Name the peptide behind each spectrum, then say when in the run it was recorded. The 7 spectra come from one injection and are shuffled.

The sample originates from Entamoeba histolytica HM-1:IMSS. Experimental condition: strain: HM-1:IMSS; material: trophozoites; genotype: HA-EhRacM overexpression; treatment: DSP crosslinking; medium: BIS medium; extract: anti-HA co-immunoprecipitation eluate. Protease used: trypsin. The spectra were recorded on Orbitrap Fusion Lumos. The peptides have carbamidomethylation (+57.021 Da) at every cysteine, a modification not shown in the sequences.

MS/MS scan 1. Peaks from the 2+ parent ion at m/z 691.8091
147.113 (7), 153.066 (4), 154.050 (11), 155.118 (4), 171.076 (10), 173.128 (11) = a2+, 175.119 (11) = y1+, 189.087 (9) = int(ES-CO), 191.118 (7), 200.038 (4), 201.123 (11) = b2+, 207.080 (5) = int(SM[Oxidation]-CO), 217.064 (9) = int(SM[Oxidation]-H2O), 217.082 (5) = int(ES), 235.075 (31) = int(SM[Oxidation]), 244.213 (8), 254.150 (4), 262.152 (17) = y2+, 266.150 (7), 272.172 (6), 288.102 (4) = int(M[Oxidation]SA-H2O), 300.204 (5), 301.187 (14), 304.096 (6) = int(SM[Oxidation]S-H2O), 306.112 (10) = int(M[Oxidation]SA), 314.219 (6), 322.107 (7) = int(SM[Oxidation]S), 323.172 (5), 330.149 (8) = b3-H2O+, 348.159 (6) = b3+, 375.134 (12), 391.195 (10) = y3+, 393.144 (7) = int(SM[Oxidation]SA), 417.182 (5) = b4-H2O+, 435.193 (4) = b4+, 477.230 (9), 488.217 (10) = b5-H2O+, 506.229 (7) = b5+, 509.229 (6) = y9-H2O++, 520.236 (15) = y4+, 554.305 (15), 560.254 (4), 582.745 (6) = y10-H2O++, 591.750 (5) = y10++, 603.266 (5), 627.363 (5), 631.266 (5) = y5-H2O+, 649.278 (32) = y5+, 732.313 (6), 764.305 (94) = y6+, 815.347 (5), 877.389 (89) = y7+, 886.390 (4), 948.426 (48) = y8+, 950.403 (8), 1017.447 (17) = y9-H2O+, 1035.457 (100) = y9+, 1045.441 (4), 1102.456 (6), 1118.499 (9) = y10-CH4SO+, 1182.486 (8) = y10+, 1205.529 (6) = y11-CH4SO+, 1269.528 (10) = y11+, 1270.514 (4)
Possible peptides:
1. LSM[Oxidation]SAIDEEESR, probability 99%
Eluted at 35.8 min

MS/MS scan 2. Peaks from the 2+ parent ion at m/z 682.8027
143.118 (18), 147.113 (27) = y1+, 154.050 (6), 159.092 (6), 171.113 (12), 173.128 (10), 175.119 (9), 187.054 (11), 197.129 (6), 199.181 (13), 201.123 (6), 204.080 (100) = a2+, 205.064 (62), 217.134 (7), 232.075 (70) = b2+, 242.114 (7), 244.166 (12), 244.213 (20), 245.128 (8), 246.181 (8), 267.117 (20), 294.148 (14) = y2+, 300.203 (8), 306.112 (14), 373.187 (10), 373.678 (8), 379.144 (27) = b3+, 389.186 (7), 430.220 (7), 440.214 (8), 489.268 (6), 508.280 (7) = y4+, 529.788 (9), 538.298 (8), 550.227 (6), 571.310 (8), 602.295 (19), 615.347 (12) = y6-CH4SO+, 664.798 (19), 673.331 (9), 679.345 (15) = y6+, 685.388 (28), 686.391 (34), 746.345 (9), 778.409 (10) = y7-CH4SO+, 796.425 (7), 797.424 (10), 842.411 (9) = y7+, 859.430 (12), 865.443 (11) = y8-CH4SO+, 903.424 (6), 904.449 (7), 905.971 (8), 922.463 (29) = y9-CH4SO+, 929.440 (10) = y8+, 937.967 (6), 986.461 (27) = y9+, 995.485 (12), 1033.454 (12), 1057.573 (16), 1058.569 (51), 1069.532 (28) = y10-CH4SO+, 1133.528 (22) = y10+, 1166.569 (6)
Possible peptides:
1. CAFGSYGNTLM[Oxidation]K, probability 99%
Further peaks fit a co-eluting peptide: M[Oxidation]GTPFQPVNEVK, 2+, precursor 681.84. Ions: 205.064 [b2+]; 246.181 [y2+]; 306.112 [b3+]; 489.268 [y4+]; 685.388 [y6+]; 1057.573 [y9+]
Eluted at 48.7 min

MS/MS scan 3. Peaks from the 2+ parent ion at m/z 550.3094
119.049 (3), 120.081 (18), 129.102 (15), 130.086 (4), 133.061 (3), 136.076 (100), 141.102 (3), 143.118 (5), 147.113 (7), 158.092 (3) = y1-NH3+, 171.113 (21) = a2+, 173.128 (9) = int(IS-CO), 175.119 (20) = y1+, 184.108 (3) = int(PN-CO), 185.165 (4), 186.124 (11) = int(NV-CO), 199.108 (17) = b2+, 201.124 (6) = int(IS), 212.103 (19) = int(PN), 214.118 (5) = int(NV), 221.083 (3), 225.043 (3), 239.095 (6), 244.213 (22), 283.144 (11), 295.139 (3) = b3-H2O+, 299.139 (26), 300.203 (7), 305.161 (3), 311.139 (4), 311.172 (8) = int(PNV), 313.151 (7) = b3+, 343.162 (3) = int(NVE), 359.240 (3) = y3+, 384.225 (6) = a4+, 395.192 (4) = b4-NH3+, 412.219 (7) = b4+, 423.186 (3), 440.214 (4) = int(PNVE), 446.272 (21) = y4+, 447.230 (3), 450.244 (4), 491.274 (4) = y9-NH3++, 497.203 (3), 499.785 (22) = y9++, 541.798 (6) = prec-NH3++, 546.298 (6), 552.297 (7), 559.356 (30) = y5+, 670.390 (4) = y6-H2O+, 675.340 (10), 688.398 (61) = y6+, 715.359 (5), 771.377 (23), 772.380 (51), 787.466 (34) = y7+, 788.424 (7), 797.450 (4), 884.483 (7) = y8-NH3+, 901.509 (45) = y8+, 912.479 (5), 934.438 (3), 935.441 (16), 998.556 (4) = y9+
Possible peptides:
1. TPNVEISALR, probability 99%
Eluted at 53.1 min

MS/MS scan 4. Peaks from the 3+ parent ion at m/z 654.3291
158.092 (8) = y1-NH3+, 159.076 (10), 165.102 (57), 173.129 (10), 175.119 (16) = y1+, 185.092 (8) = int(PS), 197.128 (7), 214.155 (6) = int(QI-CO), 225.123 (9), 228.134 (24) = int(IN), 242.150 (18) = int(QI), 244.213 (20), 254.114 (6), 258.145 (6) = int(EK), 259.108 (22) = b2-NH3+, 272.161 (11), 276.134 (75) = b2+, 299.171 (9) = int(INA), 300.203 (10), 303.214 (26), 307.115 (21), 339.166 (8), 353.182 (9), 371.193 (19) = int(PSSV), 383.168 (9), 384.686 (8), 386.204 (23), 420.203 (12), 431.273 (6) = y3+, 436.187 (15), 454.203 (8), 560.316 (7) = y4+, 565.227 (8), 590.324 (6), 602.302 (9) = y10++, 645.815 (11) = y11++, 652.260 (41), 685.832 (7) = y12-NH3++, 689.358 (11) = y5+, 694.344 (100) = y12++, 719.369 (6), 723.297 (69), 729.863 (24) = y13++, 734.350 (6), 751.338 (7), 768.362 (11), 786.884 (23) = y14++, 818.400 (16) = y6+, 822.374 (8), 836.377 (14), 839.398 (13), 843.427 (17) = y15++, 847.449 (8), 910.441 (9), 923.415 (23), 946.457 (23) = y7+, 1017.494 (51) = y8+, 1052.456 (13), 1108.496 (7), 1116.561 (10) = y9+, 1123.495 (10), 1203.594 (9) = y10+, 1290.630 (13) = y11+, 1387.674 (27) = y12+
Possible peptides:
1. FQINAPSSVAQEEEKQR, probability 99%
Further peaks fit a co-eluting peptide: TGLNPGNNAAESLASECEK, 3+, precursor 654.64. Ions: 159.076 [b2+]; 272.161 [b3+]; 386.204 [b4+]; 436.187 [y3+]; 565.227 [y4+]; 652.260 [y5+]; 723.297 [y6+]; 768.362 [b8+]; 836.377 [y7+]; 839.398 [b9+]; 910.441 [b10+]; 923.415 [y8+]; 1052.456 [y9+]; 1123.495 [y10+]
Eluted at 50.4 min

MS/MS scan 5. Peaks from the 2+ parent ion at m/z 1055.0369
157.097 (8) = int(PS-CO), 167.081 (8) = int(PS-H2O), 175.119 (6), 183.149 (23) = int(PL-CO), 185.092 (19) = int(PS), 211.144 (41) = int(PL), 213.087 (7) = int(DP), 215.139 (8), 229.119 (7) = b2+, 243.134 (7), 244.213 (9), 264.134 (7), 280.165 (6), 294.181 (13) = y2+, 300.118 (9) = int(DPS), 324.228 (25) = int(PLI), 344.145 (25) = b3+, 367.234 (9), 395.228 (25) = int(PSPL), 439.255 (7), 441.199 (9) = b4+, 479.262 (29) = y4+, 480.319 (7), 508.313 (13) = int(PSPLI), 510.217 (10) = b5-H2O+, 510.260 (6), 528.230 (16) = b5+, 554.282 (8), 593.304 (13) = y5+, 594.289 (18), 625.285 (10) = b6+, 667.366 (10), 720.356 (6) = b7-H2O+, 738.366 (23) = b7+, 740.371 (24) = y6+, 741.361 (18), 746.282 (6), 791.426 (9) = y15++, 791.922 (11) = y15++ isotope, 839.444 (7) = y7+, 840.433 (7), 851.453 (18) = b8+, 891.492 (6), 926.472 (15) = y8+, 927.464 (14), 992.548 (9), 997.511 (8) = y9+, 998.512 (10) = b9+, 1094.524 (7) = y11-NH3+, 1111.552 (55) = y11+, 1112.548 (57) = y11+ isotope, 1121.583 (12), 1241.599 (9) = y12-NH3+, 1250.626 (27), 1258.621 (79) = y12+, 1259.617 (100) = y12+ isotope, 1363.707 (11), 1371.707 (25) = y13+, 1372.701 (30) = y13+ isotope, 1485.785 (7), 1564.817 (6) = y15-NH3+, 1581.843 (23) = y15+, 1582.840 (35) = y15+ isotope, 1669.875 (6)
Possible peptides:
1. LDDPSPLIFGGASVFNGQFK, probability 99%
Eluted at 84.9 min

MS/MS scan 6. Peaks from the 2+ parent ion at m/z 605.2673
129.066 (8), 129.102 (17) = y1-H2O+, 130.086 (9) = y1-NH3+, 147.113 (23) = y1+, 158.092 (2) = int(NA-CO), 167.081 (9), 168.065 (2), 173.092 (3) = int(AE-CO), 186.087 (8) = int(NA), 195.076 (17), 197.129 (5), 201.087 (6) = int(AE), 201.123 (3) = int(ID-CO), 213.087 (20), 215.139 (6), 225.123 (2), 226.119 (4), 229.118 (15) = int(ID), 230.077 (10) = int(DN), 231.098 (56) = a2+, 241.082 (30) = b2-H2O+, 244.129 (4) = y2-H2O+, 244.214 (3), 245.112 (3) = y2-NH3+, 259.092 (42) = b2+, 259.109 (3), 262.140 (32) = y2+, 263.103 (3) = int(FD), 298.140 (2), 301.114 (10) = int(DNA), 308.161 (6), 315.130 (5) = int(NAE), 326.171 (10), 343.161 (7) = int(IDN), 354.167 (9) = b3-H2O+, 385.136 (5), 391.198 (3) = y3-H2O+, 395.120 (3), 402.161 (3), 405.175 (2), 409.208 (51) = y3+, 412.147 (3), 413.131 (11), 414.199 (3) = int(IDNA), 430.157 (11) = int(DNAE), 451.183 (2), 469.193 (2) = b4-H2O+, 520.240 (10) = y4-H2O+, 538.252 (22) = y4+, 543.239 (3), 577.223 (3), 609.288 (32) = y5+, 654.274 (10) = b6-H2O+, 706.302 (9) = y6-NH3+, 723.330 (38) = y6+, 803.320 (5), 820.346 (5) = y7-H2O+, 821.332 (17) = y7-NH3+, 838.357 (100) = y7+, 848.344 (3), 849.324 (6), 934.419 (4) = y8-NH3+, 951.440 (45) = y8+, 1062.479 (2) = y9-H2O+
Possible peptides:
1. EEIDNAEFDK, probability 99%
Eluted at 40.4 min

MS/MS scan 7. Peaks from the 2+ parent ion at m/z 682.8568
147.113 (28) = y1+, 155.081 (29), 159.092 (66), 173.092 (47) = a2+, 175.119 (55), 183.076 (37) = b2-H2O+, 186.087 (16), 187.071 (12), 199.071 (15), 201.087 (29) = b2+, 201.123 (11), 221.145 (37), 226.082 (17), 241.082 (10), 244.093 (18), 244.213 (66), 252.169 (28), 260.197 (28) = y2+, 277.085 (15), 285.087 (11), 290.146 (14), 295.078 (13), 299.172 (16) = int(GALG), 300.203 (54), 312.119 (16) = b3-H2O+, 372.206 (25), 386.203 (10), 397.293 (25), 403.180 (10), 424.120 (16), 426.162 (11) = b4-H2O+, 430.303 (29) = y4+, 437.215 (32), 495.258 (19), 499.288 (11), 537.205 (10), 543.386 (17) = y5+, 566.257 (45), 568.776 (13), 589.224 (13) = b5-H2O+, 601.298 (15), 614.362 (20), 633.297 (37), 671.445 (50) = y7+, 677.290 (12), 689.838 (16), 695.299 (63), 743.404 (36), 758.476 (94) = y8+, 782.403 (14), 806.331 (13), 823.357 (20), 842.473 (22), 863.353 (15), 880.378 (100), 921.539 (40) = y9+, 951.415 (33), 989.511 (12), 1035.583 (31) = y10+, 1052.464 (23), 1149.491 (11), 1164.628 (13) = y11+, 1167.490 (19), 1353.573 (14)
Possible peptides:
1. EAENYSGALGILK, probability 99%
Eluted at 64.1 min